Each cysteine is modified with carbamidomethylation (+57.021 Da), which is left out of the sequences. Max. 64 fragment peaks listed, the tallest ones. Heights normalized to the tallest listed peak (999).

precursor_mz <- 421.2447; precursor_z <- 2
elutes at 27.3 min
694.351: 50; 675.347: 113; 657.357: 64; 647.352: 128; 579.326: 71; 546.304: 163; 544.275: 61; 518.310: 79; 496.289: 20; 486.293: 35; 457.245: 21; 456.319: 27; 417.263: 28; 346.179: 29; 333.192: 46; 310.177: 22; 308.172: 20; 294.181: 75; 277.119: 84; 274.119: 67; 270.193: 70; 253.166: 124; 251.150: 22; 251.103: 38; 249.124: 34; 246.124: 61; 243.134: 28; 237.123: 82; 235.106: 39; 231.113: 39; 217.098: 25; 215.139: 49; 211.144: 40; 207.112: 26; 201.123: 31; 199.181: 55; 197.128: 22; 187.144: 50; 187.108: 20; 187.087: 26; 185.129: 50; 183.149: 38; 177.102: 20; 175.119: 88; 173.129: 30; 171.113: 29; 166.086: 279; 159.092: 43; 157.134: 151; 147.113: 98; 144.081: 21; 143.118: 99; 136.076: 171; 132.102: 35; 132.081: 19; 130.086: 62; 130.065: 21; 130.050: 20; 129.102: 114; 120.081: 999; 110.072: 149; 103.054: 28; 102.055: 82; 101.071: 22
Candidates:
- IALSYFK, probability 98%
Mods: none
Monoisotopic mass: 840.4745 Da
Error: +0.4 ppm
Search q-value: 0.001
Taxon: Saccharomyces cerevisiae
Neutral mass: 840.475 Da
Explained peaks:
694.351: 50 = unknown; 675.347: 113 = unknown; 657.357: 64 = y5; 647.352: 128 = unknown; 579.326: 71 = unknown; 546.304: 163 = unknown; 544.275: 61 = y4; 518.310: 79 = unknown; 496.289: 20 = unknown; 486.293: 35 = unknown; 457.245: 21 = y3; 456.319: 27 = unknown; 417.263: 28 = unknown; 346.179: 29 = unknown; 333.192: 46 = unknown; 310.177: 22 = unknown; 308.172: 20 = unknown; 294.181: 75 = y2; 277.119: 84 = unknown; 274.119: 67 = unknown; 270.193: 70 = unknown; 253.166: 124 = unknown; 251.150: 22 = unknown; 251.103: 38 = unknown; 249.124: 34 = unknown; 246.124: 61 = unknown; 243.134: 28 = unknown; 237.123: 82 = unknown; 235.106: 39 = unknown; 231.113: 39 = unknown; 217.098: 25 = unknown; 215.139: 49 = unknown; 211.144: 40 = unknown; 207.112: 26 = unknown; 201.123: 31 = unknown; 199.181: 55 = unknown; 197.128: 22 = unknown; 187.144: 50 = unknown; 187.108: 20 = unknown; 187.087: 26 = unknown; 185.129: 50 = b2; 183.149: 38 = unknown; 177.102: 20 = unknown; 175.119: 88 = unknown; 173.129: 30 = unknown; 171.113: 29 = unknown; 166.086: 279 = unknown; 159.092: 43 = unknown; 157.134: 151 = a2; 147.113: 98 = y1; 144.081: 21 = unknown; 143.118: 99 = unknown; 136.076: 171 = imm(Y); 132.102: 35 = unknown; 132.081: 19 = unknown; 130.086: 62 = y1-17; 130.065: 21 = unknown; 130.050: 20 = unknown; 129.102: 114 = y1-18; 120.081: 999 = imm(F); 110.072: 149 = unknown; 103.054: 28 = unknown; 102.055: 82 = unknown; 101.071: 22 = unknown

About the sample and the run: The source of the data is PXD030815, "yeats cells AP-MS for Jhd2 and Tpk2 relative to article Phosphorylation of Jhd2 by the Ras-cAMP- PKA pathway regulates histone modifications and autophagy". Organism: Saccharomyces cerevisiae. Sample conditions: material: affinity-purified protein complexes from cell lysate; medium: YPD rich medium; time: grown to OD600 1.0; extract: anti-FLAG or IgG bead affinity purification, on-bead trypsin digest. The digest was prepared with trypsin. Which instrument and fragmentation? Q Exactive HF and HCD.